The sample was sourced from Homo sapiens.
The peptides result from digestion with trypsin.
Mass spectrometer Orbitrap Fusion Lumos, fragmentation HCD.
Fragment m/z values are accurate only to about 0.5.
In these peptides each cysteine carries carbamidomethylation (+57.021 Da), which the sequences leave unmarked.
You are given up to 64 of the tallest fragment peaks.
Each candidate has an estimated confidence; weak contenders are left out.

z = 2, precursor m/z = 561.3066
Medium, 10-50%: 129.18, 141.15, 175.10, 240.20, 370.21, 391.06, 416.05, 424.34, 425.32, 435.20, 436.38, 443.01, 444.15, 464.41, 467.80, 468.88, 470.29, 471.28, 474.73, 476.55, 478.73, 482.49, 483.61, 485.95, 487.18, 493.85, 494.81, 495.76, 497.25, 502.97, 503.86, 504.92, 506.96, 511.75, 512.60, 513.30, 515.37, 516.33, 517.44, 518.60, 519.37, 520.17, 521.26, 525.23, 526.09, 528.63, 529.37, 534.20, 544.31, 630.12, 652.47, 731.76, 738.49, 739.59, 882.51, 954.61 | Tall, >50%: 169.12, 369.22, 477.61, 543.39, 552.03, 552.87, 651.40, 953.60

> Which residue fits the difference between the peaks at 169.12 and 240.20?
The observed gap, 71.08, agrees with the residue mass of alanine (A), 71.04.

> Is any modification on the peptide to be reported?
None to report.

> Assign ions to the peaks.
141.15 [a2] | 169.12 [b2] | 175.10 [y1] | 240.20 [b3] | 369.22 [y3] | 370.21 [y3 13C] | 471.28 [b6] | 477.61 [y10(2+)] | 497.25 [y4] | 552.03 [precursor-H2O(2+)] | 651.40 [y6] | 652.47 [y6 13C] | 738.49 [y7] | 882.51 [y9] | 953.60 [y10] | 954.61 [y10 13C]

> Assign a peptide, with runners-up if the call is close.
1. PAAGSSPGKPPR: confident, 99%

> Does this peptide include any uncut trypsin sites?
No site was missed.

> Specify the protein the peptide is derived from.
Cystatin-C (CST3, P01034), residues 23 to 34.